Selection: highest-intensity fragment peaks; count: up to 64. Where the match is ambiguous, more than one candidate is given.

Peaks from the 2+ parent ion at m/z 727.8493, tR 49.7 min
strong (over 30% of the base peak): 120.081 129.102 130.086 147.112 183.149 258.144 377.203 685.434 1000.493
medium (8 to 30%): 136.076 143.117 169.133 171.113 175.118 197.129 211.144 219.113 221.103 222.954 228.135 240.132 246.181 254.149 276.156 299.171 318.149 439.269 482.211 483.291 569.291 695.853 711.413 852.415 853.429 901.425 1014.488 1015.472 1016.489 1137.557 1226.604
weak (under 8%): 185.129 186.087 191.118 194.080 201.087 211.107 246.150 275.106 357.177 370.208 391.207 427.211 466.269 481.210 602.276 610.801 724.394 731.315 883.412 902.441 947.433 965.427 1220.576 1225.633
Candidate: AVM(+15.99)HFESFITEK - 0.99
Modified residues: oxidation on M3
Calculated mass: 1453.6912 Da
Precursor error: -4.9 ppm
Cleavages seen: 9 of 11
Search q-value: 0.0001
Source protein: Serine/threonine-protein kinase ATR (Atr, Q9JKK8)
Location: 1648-1659
Protein's organism: Mus musculus
Observed mass: 1453.684 Da
Order taken from the database: A1-V2, S7-F8
Labelled peaks:
120.08: Imm-F
129.10: y1-H2O+
130.09: y1-NH3+
143.12: a2+
147.11: y1+
171.11: b2+
254.15: b3-CH4SO+
258.14: y2-H2O+
276.16: y2+
318.15: b3+
377.20: y3+
391.21: b4-CH4SO+
569.29: y9++
602.28: b5+
695.85: precursor-CH4SO++
724.39: y6+
731.32: b6+
853.43: y7+
901.43: b8-CH4SO+
965.43: b8+
1000.49: y8+
1137.56: y9+

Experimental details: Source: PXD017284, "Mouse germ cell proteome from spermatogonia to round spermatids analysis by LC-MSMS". The sample derives from Mus musculus. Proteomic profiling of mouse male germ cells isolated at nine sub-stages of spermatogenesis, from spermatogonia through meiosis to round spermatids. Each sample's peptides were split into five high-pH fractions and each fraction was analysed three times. Sample conditions: material: male germ cells; fraction: fraction 3. The digest was prepared with trypsin. Recorded with HCD fragmentation (instrument: Q Exactive HF).